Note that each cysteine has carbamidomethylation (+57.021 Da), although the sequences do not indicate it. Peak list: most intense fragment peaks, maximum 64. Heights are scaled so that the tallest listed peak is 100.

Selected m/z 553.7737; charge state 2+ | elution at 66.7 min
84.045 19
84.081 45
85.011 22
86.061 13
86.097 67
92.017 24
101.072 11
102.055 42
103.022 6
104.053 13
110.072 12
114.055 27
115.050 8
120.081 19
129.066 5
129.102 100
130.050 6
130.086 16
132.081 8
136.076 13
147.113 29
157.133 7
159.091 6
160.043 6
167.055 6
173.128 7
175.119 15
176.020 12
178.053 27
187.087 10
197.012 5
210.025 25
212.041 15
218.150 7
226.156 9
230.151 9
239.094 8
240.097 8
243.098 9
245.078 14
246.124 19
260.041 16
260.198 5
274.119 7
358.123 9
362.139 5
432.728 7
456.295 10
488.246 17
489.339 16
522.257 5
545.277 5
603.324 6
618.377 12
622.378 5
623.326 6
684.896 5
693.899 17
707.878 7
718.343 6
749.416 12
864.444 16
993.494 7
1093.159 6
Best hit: [Acetyl]-AEDMETKIK (prob. 99%)
Modified residues: acetylation on the N-terminus; Calculated monoisotopic mass: 1105.5325 Da; Intensity explained: 52%; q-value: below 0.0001; Neutral mass: 1105.533 Da; Order not fixed by the main ion series: T6-K7
Fragment annotation: 84.045 [E-H2O immonium] | 84.081 [K-NH3 immonium] | 86.061 [a1] | 86.097 [L/I immonium] | 102.055 [E immonium] | 104.053 [M immonium] | 114.055 [b1] | 129.102 [y1-H2O] | 130.086 [y1-NH3] | 147.113 [y1] | 243.098 [b2] | 260.198 [y2] | 358.123 [b3] | 362.139 [int MET] | 432.728 [y7++] | 488.246 [y8-H2O++] | 489.339 [y4] | 618.377 [y5] | 749.416 [y6] | 864.444 [y7] | 993.494 [y8]

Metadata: Species in the dataset: Homo sapiens and Mus musculus. Proteins were proteolysed with trypsin. The measurements were made on Q Exactive.